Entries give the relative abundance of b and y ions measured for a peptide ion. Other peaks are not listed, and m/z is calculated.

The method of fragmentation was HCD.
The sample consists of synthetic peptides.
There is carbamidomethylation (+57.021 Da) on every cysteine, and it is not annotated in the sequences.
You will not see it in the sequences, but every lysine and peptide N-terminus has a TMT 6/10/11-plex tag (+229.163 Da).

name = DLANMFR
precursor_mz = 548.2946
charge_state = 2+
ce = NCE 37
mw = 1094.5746
175.119|76.0% = y1
322.187|5.0% = y2
345.197|36.0% = b1
453.228|5.0% = y3
458.281|18.0% = b2
529.318|28.0% = b3
567.271|7.0% = y4
638.308|12.0% = y5
643.361|100.0% = b4
751.392|66.0% = y6
774.402|47.0% = b5
921.470|17.0% = b6
END

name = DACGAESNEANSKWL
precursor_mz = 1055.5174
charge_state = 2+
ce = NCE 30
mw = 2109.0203
345.197|100.0% = b1
416.234|46.0% = b2
576.265|41.0% = b3
633.286|27.0% = b4
675.439|27.0% = y3
704.323|44.0% = b5
762.471|36.0% = y4
833.366|53.0% = b6
876.514|26.0% = y5
883.422|38.0% = y14^2
896.930|100.0% = b13^2
920.398|19.0% = b7
947.551|38.0% = y6
989.970|62.0% = b14^2
1034.441|18.0% = b8
1076.594|14.0% = y7
1163.484|25.0% = b9
1190.637|11.0% = y8
1234.521|15.0% = b10
1277.669|23.0% = y9
1348.564|11.0% = b11
1406.711|13.0% = y10
1435.596|6.0% = b12
1534.770|12.0% = y12
1765.838|11.0% = y14
END

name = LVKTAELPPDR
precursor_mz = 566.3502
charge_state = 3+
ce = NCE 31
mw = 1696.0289
175.119|94.0% = y1
343.254|13.0% = b1
387.199|3.0% = y3
400.294|10.0% = b3^2
442.323|4.0% = b2
450.818|9.0% = b4^2
484.251|21.0% = y4
486.336|15.0% = b5^2
550.858|78.0% = b6^2
597.336|22.0% = y5
607.400|85.0% = b7^2
628.364|9.0% = y9^2
655.926|7.0% = b8^2
677.898|16.0% = y10^2
761.966|100.0% = b10^2
797.415|5.0% = y7
898.463|6.0% = y8
1100.708|4.0% = b6
1213.792|11.0% = b7
END

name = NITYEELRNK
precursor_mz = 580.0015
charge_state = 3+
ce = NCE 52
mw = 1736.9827
344.213|100.0% = b1
376.276|27.0% = y1
380.256|9.0% = y4^2
444.777|2.0% = y5^2
457.297|42.0% = b2
490.319|28.0% = y2
558.345|43.0% = b3
721.408|13.0% = b4
850.451|13.0% = b5
979.493|4.0% = b6
1180.652|2.0% = y7
END

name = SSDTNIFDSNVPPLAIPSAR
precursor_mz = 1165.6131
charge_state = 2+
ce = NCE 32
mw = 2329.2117
175.119|11.0% = y1
246.156|2.0% = y2
317.202|10.0% = b1
333.188|2.0% = y3
404.234|6.0% = b2
430.241|64.0% = y4
519.261|56.0% = b3
543.325|15.0% = y5
614.362|13.0% = y6
620.309|9.0% = b4
727.446|2.0% = y7
734.352|27.0% = b5
824.499|12.0% = y8
847.436|27.0% = b6
921.552|100.0% = y9
994.504|10.0% = b7
1020.620|8.0% = y10
1109.531|40.0% = b8
1134.663|5.0% = y11
1196.563|4.0% = b9
1221.695|38.0% = y12
1310.606|19.0% = b10
1336.722|7.0% = y13
1409.675|30.0% = b11
1483.790|9.0% = y14
1596.874|2.0% = y15
1710.917|1.0% = y16
1811.965|4.0% = y17
END

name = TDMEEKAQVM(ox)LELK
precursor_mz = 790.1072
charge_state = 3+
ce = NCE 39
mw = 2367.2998
331.218|21.0% = b1
376.276|87.0% = y1
446.245|93.0% = b2
489.360|60.0% = y2
577.285|13.0% = b3
596.818|35.0% = b6^2
618.402|21.0% = y3
632.336|44.0% = b7^2
696.366|100.0% = b8^2
706.328|24.0% = b4
745.900|43.0% = b9^2
819.418|7.0% = b10^2
835.370|24.0% = b5
878.522|3.0% = y5
940.481|3.0% = b12^2
1192.628|5.0% = b6
1263.666|3.0% = b7
1391.724|3.0% = b8
END